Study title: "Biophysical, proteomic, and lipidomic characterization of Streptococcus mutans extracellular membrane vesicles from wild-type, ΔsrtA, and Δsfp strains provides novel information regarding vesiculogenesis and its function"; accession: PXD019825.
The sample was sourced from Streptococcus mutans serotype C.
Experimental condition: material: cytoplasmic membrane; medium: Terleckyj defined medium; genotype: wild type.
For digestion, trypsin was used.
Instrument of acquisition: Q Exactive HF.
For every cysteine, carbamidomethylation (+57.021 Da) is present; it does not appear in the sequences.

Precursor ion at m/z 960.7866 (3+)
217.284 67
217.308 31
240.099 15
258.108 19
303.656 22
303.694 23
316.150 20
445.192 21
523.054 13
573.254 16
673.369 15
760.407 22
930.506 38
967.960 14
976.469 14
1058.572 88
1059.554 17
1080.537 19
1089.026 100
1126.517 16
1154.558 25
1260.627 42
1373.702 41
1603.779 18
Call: SDIEQMPQGYQTELSDGAGISGGQKQR 0.90
Modifications: none
Chemical formula: C118H190N36O46S
Calculated monoisotopic mass: 2879.3356 Da
Share of listed intensity explained: 74%
Bond coverage: 12 of 26
Protein: Peptide cleavage/export ABC transporter (IGS65_006450, A0AAX1K0V4)
Stretches of unproven order: S1-I3, P7-Q8, G9-Q11, T12-E13, S15-D16, G17-A18, G19-I20, G22-R27
Interpreted peaks: 1089.026: y21++; 1058.572: y11; 1260.627: y13; 1373.702: y14; 930.506: y9; 1154.558: y22++; 760.407: y7; 445.192: b4; 316.150: b3; 1080.537: y21-NH3++; 258.108: internal EQ; 1603.779: y16; 573.254: b5; 240.099: internal EQ-H2O; 673.369: y6; 967.960: y19-NH3++; 976.469: y19++